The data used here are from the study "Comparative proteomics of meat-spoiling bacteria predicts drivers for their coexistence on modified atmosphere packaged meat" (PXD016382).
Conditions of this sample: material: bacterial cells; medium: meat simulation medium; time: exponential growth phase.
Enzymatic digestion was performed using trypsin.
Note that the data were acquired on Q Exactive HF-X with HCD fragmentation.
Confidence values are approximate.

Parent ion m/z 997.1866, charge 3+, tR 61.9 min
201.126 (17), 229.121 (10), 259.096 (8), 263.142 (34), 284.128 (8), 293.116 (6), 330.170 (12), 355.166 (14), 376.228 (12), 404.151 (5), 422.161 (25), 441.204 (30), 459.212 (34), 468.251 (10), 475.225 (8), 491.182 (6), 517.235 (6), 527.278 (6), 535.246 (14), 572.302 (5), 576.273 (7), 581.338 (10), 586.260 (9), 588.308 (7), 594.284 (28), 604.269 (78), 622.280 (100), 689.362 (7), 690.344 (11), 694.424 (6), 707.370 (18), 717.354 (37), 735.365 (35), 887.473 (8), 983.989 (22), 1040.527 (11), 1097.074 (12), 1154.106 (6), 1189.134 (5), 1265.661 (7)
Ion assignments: a2+ (201.126), b2+ (229.121), b3+ (330.170), y17++ (983.989), y18++ (1040.527), y19++ (1097.074), y21++ (1189.134)
Call: DITPGEAIIIPDNTWHNVINVGDQVMK (60%)
Measured neutral mass: 2988.538 Da